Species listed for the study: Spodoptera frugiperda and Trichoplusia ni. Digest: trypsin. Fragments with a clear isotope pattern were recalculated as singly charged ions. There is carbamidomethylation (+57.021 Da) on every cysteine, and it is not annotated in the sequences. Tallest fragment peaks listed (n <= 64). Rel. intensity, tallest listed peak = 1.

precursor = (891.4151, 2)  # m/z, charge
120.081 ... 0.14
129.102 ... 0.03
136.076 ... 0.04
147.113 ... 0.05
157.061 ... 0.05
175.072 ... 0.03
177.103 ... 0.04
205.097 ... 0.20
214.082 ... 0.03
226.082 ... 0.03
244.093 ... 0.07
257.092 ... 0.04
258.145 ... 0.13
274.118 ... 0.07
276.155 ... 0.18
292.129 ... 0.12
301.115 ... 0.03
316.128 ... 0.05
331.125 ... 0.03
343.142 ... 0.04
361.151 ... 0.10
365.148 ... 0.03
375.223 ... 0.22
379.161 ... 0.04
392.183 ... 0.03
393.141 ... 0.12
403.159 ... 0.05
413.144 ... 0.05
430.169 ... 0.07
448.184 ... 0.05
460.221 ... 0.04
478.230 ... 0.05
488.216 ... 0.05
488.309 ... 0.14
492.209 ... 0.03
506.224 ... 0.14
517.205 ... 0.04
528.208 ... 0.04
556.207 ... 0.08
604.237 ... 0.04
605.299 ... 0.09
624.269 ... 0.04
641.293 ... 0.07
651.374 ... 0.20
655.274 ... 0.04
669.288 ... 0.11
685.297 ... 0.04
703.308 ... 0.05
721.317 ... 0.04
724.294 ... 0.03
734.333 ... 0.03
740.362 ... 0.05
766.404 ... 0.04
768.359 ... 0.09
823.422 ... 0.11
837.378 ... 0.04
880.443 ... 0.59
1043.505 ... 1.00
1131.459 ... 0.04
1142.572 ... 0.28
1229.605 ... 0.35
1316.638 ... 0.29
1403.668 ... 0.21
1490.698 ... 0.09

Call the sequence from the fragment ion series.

Precursor: m/z 891.4151; charge: 2+; neutral mass: 1780.816 Da.

From the C-terminus, the y series, with water plus one proton (19.018) as its origin:
y1 147.113: +128.095 = K
y2 276.155: +129.042 = E
y3 375.223: +99.068 = V
y4 488.309: +113.086 = L/I
y5 651.374: +163.065 = Y
y6 766.404: +115.030 = D
y7 823.422: +57.018 = G
y8 880.443: +57.021 = G
y9 1043.505: +163.062 = Y
y10 1142.572: +99.067 = V
y11 1229.605: +87.033 = S
y12 1316.638: +87.033 = S
y13 1403.668: +87.030 = S
y14 1490.698: +87.030 = S
Whole peptide (MH+) minus the last y ion: 291.12 = a gap (could be Q + Y, in either order)

b ions, from the N-terminus, starting at a proton (1.007):
b2 205.097: +204.090 = a gap (could be F + G, in either order)
b3 292.129: +87.032 = S
b4 379.161: +87.032 = S
b? 1131.459: +752.298 = residues left unassigned

These steps get as far as [gap 204.090]SSSSSVYGGDYLVEK, leaving the gaps open. Each L may be isoleucine.

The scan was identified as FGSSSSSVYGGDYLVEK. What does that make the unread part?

204.090 Da is FG, whose residues add up to 204.090.
The whole peptide comes to 1780.816 Da, against 1780.816 measured.

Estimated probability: 99%
Explained peaks: imm(F) 120.081, y1-H2O 129.102, imm(Y) 136.076, y1 147.113, internal-SS-H2O 157.061, internal-SS 175.072, a2 177.103, b2 205.097, y2-H2O 258.145, b3-H2O 274.118, y2 276.155, b3 292.129, b4-H2O 361.151, y3 375.223, b4 379.161, internal-DYL 392.183, internal-YGGD 393.141, b5-H2O 448.184, y4 488.309, y5 651.374, b8-H2O 721.317, y6 766.404, y7 823.422, y8 880.443, y9 1043.505, b12 1131.459, y10 1142.572, y11 1229.605, y12 1316.638, y13 1403.668, y14 1490.698